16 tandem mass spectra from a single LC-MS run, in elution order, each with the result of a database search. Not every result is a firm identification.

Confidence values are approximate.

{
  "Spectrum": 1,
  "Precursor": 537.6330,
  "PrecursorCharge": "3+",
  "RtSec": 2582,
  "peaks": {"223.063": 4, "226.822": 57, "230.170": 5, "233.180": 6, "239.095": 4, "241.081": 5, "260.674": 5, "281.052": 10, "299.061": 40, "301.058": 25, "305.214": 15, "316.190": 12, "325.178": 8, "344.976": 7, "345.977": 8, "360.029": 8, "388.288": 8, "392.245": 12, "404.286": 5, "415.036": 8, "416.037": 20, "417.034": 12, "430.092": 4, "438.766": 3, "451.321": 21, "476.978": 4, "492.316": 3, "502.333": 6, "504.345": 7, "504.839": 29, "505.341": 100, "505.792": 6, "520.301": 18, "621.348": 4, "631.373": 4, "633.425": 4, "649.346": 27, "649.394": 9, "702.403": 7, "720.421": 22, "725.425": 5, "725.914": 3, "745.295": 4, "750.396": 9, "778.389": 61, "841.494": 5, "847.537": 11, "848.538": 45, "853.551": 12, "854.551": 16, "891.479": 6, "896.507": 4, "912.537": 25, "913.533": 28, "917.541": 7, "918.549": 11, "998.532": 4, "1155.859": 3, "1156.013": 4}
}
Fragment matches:
451.32	y1
260.67	y2++
720.42	y4
392.25	b1
520.30	b2
649.35	b3
778.39	b4
891.48	b5
502.33	y2-H2O
631.37	y3-H2O
316.19	y3-H2O++
702.40	y4-H2O
492.32	a2
621.35	a3
750.40	a4
305.21	whole tag
Interpretation: (+304.21)-SQEEIAES(-18.01)K(+304.21)
Est. probability: 85%
Close rivals: none
Modifications: a TMTpro tag on the N-terminus, dehydration on S8 and a TMTpro tag on K9
Protein match: Uncharacterized protein (Bd0161, Q6MRC7)
Residues: 63-71
Species: Bdellovibrio bacteriovorus
Observed mass: 1609.877 Da

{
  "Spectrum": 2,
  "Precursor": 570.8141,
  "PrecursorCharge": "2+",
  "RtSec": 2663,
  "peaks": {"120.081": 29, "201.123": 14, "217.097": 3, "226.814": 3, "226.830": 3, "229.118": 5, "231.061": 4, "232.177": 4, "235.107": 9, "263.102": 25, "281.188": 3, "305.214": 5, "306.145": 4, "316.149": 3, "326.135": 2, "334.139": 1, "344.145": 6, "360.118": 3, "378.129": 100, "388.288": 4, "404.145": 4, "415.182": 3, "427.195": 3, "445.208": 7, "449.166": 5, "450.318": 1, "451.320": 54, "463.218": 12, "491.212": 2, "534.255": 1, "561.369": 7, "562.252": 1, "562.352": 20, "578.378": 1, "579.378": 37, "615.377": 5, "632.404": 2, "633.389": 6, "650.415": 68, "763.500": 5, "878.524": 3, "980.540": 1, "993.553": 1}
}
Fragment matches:
451.32	y1
579.38	y2
650.42	y3
763.50	y4
878.52	y5
993.55	y6
263.10	b2
378.13	b3
491.21	b4
562.25	b5
561.37	y2-H2O
562.35	y2-NH3
632.40	y3-H2O
633.39	y3-NH3
360.12	b3-H2O
235.11	a2
463.22	a4
534.26	a5
201.12	int DI-CO
229.12	int DI
231.06	int DD
344.15	int DDI
415.18	int DDIA
120.08	imm. F
305.21	whole tag
Interpretation: FDDIAQK(+304.21)
Est. probability: 99%
Close rivals: none
Modifications: a TMTpro tag on K7
Observed mass: 1139.614 Da

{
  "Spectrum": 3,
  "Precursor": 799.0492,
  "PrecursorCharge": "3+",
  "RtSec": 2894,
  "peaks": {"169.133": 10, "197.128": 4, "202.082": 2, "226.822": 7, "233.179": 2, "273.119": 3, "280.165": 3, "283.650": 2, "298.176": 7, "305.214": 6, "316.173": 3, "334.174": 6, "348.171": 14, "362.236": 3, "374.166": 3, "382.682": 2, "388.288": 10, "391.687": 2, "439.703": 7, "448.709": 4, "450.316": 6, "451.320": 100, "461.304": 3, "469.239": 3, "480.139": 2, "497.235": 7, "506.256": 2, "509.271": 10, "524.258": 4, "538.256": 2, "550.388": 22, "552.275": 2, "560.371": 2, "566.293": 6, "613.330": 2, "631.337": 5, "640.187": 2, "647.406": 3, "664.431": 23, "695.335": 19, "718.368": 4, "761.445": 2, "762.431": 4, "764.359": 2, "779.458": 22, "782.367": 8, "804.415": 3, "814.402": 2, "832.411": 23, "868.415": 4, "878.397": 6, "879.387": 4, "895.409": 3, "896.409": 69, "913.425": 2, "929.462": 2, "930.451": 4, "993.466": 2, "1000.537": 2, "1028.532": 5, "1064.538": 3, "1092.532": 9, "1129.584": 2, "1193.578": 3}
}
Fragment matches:
451.32	y1
550.39	y2
664.43	y3
779.46	y4
930.45	y5
362.24	b1
509.27	b2
566.29	b3
695.34	b4
782.37	b5
896.41	b6
993.47	b7
1092.53	b8
1193.58	b9
647.41	y3-NH3
761.45	y4-H2O
762.43	y4-NH3
913.43	y5-NH3
631.34	b4-CH4SO
718.37	b5-CH4SO
764.36	b5-H2O
832.41	b6-CH4SO
878.40	b6-H2O
879.39	b6-NH3
929.46	b7-CH4SO
1028.53	b8-CH4SO
1129.58	b9-CH4SO
868.42	a6
1064.54	a8
169.13	int PV-CO
197.13	int PV
202.08	int SN
273.12	int TGN
280.17	int PVT-H2O
298.18	int PVT
374.17	int TGNT
469.24	int PVTGN
480.14	int C(+47.98)DNV
305.21	whole tag
Interpretation: (+304.21)-GM(+15.99)GESNPVTGNTC(+47.98)DNVK(+304.21)
Est. probability: 90%
Close rivals: none
Modifications: a TMTpro tag on the N-terminus, oxidation on M2, trioxidation on C13 and a TMTpro tag on K17
Observed mass: 2394.126 Da

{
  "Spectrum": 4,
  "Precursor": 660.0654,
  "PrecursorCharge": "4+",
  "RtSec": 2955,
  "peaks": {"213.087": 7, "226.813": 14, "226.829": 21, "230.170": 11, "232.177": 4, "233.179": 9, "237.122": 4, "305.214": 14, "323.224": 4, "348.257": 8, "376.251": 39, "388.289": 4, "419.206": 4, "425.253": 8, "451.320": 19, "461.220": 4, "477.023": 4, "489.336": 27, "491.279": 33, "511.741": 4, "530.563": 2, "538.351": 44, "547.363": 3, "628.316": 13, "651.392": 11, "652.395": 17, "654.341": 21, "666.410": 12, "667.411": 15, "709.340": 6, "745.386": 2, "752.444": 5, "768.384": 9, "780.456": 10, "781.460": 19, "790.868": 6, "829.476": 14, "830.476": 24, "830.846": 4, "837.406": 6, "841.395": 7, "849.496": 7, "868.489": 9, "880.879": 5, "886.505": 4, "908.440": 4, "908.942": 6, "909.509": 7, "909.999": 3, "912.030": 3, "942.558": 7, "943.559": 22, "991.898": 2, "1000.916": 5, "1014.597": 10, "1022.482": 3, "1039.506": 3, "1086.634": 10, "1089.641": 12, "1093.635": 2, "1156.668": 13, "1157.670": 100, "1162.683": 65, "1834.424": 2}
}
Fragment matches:
451.32	y1
538.35	y2
752.44	y4
849.50	y5
425.25	y5++
709.34	y10++
790.87	y11++
841.40	y12++
376.25	b1
491.28	b2
654.34	b3
768.38	b4
837.41	b5-H2O
1039.51	b7-H2O
348.26	a1
305.21	whole tag
Interpretation: (+304.21)-ADYNSTTYDESSQPDVSK(+304.21) with a sodium ion in place of a proton (+21.982 Da) (unlocalised)
Est. probability: 90%
Close rivals: none
Protein match: Porin (Bd0459, Q6MQK7)
Residues: 29-46
Species: Bdellovibrio bacteriovorus
Observed mass: 2636.232 Da

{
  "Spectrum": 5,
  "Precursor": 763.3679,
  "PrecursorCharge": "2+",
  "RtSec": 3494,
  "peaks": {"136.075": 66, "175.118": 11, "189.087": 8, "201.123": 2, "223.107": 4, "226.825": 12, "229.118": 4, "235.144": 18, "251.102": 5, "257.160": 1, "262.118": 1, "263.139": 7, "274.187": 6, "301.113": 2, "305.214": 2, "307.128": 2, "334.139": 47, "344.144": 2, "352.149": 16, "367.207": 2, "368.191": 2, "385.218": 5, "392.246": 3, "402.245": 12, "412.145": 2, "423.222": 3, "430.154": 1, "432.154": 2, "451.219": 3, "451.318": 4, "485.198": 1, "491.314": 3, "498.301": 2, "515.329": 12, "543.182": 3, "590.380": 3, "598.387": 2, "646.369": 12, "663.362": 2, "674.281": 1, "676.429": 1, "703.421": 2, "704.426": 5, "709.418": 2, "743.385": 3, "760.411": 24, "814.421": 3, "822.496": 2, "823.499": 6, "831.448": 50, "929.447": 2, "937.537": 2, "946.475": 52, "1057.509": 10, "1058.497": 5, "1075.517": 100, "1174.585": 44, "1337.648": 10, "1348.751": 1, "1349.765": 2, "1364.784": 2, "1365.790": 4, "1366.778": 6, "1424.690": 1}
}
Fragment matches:
175.12	y1
274.19	y2
402.25	y3
515.33	y4
646.37	y5
760.41	y6
831.45	y7
946.48	y8
1075.52	y9
1174.59	y10
1337.65	y11
1424.69	y12
189.09	b2
352.15	b3
451.22	b4
257.16	y2-NH3
385.22	y3-NH3
498.30	y4-NH3
743.39	y6-NH3
814.42	y7-NH3
929.45	y8-NH3
1057.51	y9-H2O
1058.50	y9-NH3
334.14	b3-H2O
423.22	a4
201.12	int VE-CO
223.11	int SY-CO
229.12	int VE
235.14	int YV-CO
251.10	int SY
263.14	int YV
301.11	int DAN
344.14	int VED
430.15	int EDAN
432.15	int DANM
136.08	imm. Y
Interpretation: TSYVEDANMLQVR
Est. probability: 99%
Close rivals: none
Modifications: none
Protein match: Large ribosomal subunit protein bL35 (rpmI, Q6MMK4)
Residues: 46-58
Species: Bdellovibrio bacteriovorus
Observed mass: 1524.721 Da

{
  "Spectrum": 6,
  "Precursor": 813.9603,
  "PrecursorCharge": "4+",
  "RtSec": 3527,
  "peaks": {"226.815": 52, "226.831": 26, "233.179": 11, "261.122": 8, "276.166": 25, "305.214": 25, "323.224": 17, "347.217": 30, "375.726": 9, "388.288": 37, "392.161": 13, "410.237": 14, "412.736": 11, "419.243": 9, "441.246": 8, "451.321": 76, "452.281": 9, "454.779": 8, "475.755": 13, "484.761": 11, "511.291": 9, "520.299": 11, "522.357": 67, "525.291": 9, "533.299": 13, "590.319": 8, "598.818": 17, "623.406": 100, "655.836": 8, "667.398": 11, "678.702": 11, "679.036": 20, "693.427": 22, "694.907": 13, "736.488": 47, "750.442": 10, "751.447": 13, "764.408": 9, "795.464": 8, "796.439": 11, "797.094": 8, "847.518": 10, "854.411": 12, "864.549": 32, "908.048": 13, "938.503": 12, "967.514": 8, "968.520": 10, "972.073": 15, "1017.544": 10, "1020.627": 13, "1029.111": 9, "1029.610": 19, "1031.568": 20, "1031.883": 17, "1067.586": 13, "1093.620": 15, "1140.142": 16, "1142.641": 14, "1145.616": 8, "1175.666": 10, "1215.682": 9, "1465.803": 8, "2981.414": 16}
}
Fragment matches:
451.32	y1
522.36	y2
623.41	y3
736.49	y4
864.55	y5
1020.63	y7
908.05	y11++
972.07	y13++
1029.11	y14++
1093.62	y15++
392.16	b3
412.74	b4++
441.25	b5++
968.52	b6
484.76	b6++
1067.59	b7
598.82	b8++
655.84	b9++
1017.54	b13++
678.70	b13+++
1145.62	b16++
797.09	b17+++
847.52	y5-NH3
475.76	b6-H2O++
525.29	b7-H2O++
261.12	int PY
693.43	int PYK(+304.21)
750.44	int PYK(+304.21)G
795.46	int YK(+304.21)AQ
305.21	whole tag
679.04	b13+++ isotope
1029.61	y14++ isotope
Interpretation: MPYK(+304.21)GSVENGAYK(+304.21)AQGVQLTAK(+304.21)
Est. probability: 99%
Close rivals: none
Modifications: a TMTpro tag on K4, a TMTpro tag on K13 and a TMTpro tag on K22
Observed mass: 3251.812 Da

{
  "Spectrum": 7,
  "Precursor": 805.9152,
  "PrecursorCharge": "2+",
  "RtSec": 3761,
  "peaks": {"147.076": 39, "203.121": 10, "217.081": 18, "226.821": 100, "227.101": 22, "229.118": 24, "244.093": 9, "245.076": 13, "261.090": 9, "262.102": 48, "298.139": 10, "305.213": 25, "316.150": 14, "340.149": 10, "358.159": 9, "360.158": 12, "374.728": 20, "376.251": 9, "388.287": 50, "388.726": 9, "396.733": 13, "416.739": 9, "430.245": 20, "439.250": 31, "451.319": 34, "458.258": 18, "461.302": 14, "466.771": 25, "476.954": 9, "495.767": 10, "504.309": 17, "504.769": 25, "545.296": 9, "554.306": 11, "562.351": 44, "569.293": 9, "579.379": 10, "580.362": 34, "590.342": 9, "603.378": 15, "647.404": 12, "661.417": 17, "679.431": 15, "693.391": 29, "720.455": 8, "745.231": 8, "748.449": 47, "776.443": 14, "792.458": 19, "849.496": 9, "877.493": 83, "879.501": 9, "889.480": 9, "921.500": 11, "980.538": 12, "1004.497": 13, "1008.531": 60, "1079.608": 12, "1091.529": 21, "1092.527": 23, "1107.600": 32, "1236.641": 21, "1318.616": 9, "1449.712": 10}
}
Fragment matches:
147.08	y1
262.10	y2
217.08	b2
316.15	b3
748.45	b4
877.49	b5
439.25	b5++
1008.53	b6
504.77	b6++
1107.60	b7
554.31	b7++
1236.64	b8
244.09	y2-H2O
245.08	y2-NH3
358.16	y3-NH3
298.14	b3-H2O
430.25	b5-H2O++
495.77	b6-H2O++
545.30	b7-H2O++
720.46	a4
849.50	a5
980.54	a6
1079.61	a7
360.16	int EMV
647.40	int DVK(+304.21)
661.42	int VK(+304.21)E
693.39	int K(+304.21)EM
776.44	int DVK(+304.21)E
792.46	int VK(+304.21)EM
305.21	whole tag
Interpretation: TDVK(+304.21)EMVELDQ
Est. probability: 99%
Close rivals: none
Modifications: a TMTpro tag on K4
Observed mass: 1609.816 Da

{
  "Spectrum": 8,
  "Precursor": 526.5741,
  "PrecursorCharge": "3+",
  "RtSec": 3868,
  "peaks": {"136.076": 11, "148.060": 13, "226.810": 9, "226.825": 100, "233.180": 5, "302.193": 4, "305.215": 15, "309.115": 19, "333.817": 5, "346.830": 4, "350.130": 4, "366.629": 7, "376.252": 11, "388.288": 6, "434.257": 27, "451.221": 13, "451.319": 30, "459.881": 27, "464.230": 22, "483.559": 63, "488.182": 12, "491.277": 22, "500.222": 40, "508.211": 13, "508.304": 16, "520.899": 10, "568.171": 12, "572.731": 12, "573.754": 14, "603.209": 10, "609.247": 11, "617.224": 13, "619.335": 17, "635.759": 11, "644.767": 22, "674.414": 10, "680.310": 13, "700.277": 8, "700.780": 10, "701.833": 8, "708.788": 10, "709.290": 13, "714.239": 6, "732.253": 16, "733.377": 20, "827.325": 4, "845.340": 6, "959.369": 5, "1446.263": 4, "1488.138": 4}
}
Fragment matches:
148.06	y1
732.25	y7
845.34	y8
959.37	y9
434.26	b1
491.28	b2
619.34	b3
733.38	b4
714.24	y7-H2O
827.33	y8-H2O
520.90	precursor-NH3+++
305.22	whole tag
Interpretation: (+304.21)-EGQNLDFVGGAE with a calcium ion in place of two protons (+37.947 Da) (unlocalised)
Est. probability: 90%
Close rivals: none
Observed mass: 1576.700 Da

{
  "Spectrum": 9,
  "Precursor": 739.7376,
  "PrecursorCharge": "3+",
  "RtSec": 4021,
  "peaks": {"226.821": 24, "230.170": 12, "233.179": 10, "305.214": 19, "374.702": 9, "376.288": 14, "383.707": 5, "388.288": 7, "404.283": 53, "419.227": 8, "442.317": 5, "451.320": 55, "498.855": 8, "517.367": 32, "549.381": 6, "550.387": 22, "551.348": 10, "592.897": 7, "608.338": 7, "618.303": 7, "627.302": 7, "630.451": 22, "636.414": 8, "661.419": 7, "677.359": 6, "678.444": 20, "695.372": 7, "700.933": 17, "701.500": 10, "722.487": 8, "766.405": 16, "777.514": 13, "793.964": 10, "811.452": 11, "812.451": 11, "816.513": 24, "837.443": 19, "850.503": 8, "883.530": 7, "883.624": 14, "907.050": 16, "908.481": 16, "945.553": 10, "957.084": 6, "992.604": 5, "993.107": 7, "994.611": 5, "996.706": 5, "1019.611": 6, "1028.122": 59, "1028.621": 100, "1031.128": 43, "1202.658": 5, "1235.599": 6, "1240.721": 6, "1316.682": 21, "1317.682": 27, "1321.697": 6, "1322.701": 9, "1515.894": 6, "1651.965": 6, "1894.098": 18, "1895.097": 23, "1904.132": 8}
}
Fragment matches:
451.32	y1
550.39	y2
678.44	y3
777.51	y4
608.34	b3
695.37	b4
766.41	b5
837.44	b6
908.48	b7
661.42	y3-NH3
677.36	b4-H2O
1235.60	b11-H2O
305.21	whole tag
Interpretation: (+304.21)-TMASAAAGSNSWVQVK(+304.21) as its M+1 isotope
Est. probability: 99%
Close rivals: none
Modifications: a TMTpro tag on the N-terminus and a TMTpro tag on K16
Observed mass: 2216.191 Da (M+1 peak)

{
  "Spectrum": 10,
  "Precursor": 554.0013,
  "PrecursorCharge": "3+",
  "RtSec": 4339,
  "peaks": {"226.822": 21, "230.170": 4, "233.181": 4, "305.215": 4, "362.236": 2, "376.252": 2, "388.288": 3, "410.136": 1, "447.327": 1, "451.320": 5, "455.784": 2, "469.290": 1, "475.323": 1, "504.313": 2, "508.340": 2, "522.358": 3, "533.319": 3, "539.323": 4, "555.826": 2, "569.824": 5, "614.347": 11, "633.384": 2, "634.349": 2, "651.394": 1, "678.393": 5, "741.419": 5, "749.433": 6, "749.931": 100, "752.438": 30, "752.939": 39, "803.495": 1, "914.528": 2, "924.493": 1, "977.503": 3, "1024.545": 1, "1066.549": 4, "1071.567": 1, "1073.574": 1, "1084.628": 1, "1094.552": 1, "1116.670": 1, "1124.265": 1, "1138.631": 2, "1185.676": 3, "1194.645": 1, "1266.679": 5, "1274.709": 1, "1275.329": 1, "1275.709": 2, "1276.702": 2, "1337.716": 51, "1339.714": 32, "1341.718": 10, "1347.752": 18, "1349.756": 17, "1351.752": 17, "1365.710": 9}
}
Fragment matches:
451.32	y1
522.36	y2
914.53	y6
1084.63	y8
1185.68	y9
362.24	b1
475.32	b2
633.38	b4
803.50	b6
1138.63	b9
447.33	a2
305.22	whole tag
Interpretation: (+304.21)-GLTGLGLAEAK(+304.21), carrying a sodium ion in place of a proton (+21.982 Da) at an undetermined site
Est. probability: 40%
Close rivals: none
Observed mass: 1658.982 Da

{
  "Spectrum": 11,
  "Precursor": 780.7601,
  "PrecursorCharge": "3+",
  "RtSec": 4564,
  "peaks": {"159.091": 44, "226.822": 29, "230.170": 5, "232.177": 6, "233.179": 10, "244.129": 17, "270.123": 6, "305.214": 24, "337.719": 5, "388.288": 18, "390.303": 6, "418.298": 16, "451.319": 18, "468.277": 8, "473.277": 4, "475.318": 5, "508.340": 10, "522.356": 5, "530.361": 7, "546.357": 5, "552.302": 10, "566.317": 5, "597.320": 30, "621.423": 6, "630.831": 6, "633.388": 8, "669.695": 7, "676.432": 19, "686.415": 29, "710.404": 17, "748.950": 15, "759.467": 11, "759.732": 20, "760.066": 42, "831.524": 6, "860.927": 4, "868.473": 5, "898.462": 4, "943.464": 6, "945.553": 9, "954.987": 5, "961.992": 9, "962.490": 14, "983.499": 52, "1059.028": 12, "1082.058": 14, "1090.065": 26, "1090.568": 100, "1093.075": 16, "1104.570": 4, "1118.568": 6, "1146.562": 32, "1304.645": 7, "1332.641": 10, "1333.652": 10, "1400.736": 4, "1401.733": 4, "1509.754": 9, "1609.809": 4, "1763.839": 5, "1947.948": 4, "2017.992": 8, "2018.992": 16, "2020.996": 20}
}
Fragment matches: none made
Interpretation: unassigned
Observed mass: 2339.258 Da

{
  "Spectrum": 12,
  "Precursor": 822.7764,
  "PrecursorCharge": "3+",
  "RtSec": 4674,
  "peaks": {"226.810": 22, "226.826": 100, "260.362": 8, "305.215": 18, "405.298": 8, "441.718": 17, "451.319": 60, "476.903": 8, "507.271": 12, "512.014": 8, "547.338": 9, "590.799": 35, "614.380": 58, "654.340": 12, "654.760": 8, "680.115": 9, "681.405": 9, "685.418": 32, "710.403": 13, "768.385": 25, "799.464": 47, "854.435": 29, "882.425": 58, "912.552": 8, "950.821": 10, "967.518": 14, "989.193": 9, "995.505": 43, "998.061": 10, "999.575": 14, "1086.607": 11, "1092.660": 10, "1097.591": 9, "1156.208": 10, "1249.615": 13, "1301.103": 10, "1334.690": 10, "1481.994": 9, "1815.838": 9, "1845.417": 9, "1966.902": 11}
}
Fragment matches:
451.32	y1
614.38	y2
685.42	y3
799.46	y4
912.55	y5
999.58	y6
1086.61	y7
507.27	b2
654.34	b3
768.39	b4
882.43	b5
995.51	b6
1249.62	b9-H2O
854.44	a5
967.52	a6
305.22	whole tag
Interpretation: (+304.21)-S(+27.99)SFNNINASISSINAYK(+304.21)
Est. probability: 45%
Close rivals: (+304.21)-SS(+27.99)FNNINASISSINAYK(+304.21) (prob. 45%)
Observed mass: 2465.307 Da

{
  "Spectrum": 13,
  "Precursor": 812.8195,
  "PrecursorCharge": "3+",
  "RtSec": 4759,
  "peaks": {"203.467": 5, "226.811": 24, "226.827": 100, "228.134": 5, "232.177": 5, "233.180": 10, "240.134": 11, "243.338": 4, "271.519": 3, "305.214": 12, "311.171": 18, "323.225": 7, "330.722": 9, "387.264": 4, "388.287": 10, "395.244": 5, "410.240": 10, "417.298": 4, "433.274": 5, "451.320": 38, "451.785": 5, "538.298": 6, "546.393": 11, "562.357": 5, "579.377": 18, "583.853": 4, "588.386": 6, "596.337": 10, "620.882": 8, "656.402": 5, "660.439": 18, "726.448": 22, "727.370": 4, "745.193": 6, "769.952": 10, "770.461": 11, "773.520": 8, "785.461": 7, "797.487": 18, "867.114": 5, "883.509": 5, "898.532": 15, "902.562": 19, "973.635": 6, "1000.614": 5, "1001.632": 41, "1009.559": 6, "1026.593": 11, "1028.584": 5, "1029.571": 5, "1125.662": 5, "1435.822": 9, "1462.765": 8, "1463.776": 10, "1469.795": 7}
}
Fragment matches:
451.32	y1
579.38	y2
726.45	y3
797.49	y4
898.53	y5
1026.59	y6
1125.66	y7
1435.82	y11
546.39	b2
660.44	b3
330.72	b3++
773.52	b4
387.26	b4++
902.56	b5
451.79	b5++
1001.63	b6
620.88	b9++
656.40	b10++
562.36	y2-NH3
1009.56	y6-NH3
973.64	a6
228.13	int LN
240.13	int PAA
311.17	int PAAA
410.24	int PAAAV
538.30	int PAAAVQ
305.21	whole tag
Interpretation: K(+304.21)LNIEVPAAAVQTAFQK(+304.21)
Est. probability: 75%
Close rivals: (+304.21)-KLNIEVPAAAVQTAFQK(+304.21) (prob. 20%)
Protein match: Trigger factor (tig, Q6MH01)
Residues: 14-30
Species: Bdellovibrio bacteriovorus
Observed mass: 2435.437 Da

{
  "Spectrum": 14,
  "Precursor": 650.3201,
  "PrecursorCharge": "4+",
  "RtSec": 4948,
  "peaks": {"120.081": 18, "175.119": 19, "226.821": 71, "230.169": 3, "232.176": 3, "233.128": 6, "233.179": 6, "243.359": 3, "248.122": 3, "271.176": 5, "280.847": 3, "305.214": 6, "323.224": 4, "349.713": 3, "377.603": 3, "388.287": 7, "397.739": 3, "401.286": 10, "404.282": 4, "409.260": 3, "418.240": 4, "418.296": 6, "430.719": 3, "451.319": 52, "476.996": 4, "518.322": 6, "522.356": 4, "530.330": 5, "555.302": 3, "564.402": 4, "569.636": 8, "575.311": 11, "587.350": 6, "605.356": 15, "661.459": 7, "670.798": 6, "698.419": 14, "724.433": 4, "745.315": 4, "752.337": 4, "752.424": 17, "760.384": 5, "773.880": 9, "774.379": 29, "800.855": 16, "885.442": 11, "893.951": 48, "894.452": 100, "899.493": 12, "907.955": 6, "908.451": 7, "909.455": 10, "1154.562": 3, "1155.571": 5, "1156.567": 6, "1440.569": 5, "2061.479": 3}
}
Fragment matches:
451.32	y1
670.80	y9++
800.86	y11++
404.28	b1
518.32	b2
605.36	b3
752.42	b4
899.49	b5
587.35	b3-H2O
724.43	a4
120.08	imm. F
305.21	whole tag
Interpretation: (+304.21)-VNSFFVPYYNDDSGSEK(+304.21) with a sodium ion in place of a proton (+21.982 Da) (unlocalised)
Est. probability: 90%
Close rivals: none
Protein match: Uncharacterized protein (Bd2403, Q6MKI7)
Residues: 103-119
Species: Bdellovibrio bacteriovorus
Observed mass: 2597.251 Da

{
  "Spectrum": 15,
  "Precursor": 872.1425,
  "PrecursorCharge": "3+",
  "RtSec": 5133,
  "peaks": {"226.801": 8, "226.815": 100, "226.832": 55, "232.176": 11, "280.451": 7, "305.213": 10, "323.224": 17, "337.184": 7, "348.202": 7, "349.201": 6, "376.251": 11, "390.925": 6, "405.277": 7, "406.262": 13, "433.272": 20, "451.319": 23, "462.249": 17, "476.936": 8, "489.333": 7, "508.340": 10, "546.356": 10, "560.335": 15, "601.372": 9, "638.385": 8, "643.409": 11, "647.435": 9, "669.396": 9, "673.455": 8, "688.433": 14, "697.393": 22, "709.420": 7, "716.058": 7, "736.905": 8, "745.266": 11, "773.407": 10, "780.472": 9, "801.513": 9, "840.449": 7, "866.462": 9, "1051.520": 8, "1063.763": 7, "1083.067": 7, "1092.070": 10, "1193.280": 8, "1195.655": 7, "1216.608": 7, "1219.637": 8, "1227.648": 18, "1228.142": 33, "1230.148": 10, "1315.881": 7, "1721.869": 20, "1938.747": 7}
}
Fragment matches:
451.32	y1
508.34	y2
773.41	y4
1721.87	y12
433.27	b1
643.41	b3
780.47	b4
1083.07	y16-NH3++
560.34	b7-H2O++
405.28	a1
866.46	precursor-NH3+++
348.20	int PLH
305.21	whole tag
Interpretation: (+304.21)-QPLHIPFAIELYDNEGK(+304.21) with a sodium ion in place of a proton (+21.982 Da) (unlocalised)
Est. probability: 90%
Close rivals: none
Observed mass: 2613.406 Da

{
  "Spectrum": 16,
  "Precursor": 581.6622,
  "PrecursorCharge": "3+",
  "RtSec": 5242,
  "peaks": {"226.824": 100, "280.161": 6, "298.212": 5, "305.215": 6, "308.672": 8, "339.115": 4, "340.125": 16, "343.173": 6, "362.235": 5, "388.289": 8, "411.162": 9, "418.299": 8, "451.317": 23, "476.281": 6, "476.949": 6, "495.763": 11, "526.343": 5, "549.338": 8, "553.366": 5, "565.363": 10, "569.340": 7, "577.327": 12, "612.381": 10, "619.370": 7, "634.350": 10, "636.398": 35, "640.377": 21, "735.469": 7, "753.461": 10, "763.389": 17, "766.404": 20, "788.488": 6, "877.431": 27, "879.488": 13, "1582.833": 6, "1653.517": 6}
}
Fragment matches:
343.17	y3
569.34	y5
640.38	y6
753.46	y7
362.24	b1
476.28	b2
577.33	b3
634.35	b4
763.39	b5
877.43	b6
549.34	a3
298.21	int LLA
305.22	whole tag
Interpretation: (+304.21)-GNTGENLLALLE(-18.01)GR
Est. probability: 85%
Close rivals: none
Modifications: a TMTpro tag on the N-terminus and dehydration on E12
Observed mass: 1741.965 Da

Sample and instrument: The protease here was trypsin. MS/MS acquired on Orbitrap Fusion Lumos.